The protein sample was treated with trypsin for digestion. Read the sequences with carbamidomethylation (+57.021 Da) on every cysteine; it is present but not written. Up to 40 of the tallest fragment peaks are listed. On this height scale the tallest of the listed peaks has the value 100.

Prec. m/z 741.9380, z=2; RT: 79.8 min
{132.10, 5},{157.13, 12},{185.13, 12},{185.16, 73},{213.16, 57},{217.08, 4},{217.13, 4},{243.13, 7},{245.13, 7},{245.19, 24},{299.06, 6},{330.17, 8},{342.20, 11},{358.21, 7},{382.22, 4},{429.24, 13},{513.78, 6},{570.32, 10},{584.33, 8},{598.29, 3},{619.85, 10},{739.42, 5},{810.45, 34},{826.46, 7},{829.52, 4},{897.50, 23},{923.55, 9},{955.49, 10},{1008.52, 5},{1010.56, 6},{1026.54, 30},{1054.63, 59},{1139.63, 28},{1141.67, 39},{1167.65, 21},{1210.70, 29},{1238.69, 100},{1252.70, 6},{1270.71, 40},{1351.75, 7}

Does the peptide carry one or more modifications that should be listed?
No modification to report.

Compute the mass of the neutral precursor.
From (m/z − 1.00728) × 2 we get 1481.861 Da.

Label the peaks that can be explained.
y1 +L: 132.10
y2 +I: 245.19
y7: 829.52
y9 +PQ: 1054.63
y10 +S: 1141.67
y11 +E: 1270.71
b2 +VL: 213.16
b3 +E: 342.20
b7: 810.45
b10 +PFL: 1167.65
b10++: 584.33
b11 +A: 1238.69
b11++: 619.85
y11-H2O: 1252.70
a2: 185.16
a11: 1210.70
internal-LA-CO: 157.13
internal-LA: 185.13
internal-ES: 217.08
internal-PF-CO: 217.13
internal-LE: 243.13
internal-PF: 245.13
internal-LES: 330.17
internal-PFL: 358.21
internal-PQR: 382.22
internal-PQRPFL: 739.42

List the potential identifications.
  VLESPQRPFLAIL: 99%

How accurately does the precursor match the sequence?
Theoretical m/z = 741.9376, thus error = +0.6 ppm.

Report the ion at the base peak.
m/z 1238.69 represents b11, namely the first 11 residues (VLESPQRPFLA), charge 1+.

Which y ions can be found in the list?
y1, y2, y7, y9, y10 and y11.